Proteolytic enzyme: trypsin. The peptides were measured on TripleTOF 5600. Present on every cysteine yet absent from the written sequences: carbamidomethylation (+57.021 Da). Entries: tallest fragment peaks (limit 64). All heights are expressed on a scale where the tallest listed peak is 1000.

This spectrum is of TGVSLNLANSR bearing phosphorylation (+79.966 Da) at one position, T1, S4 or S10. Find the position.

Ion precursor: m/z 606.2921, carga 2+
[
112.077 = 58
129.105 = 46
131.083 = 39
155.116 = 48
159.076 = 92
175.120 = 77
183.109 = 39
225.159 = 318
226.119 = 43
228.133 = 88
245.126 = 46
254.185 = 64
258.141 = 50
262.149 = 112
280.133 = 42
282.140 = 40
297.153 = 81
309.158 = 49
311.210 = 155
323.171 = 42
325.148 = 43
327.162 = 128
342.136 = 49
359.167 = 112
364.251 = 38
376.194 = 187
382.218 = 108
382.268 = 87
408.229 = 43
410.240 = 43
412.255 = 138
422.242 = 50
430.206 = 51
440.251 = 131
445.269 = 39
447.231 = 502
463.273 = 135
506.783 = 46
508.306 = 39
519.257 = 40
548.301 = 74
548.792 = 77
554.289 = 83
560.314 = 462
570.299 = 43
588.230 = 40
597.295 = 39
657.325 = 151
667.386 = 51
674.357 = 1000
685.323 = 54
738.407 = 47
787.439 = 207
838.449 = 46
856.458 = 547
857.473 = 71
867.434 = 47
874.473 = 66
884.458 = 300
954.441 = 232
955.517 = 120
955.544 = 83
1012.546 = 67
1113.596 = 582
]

Agreement with b2 at 159.076, b3 at 258.141 and y8 at 954.441 is found for S4 but not for T1. Judged by y4 at 447.231, y5 at 560.314 and y6 at 674.357, the fit is to S4 and not to S10. The modified residue is S4: TGVS[+79.9663]LNLANSR.

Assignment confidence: 99%
What each peak is: 674.357 [y6] | 856.458 [y8-H3PO4] | 447.231 [y4] | 560.314 [y5] | 954.441 [y8] | 787.439 [y7] | 376.194 [y3] | 657.325 [y6-NH3] | 412.255 [internal LNLA] | 440.251 [b5-H3PO4] | 327.162 [b4-H3PO4] | 262.149 [y2] | 359.167 [y3-NH3] | 159.076 [b2] | 228.133 [internal LN] | 554.289 [b6-H3PO4] | 955.544 [y9-H3PO4] | 175.120 [y1] | 1012.546 [y10-H3PO4] | 667.386 [b7-H3PO4] | 430.206 [y4-NH3] | 258.141 [b3] | 738.407 [b8-H3PO4] | 245.126 [y2-NH3] | 506.783 [y10-H3PO4²⁺] | 131.083 [a2] | 597.295 [parent-H2O²⁺]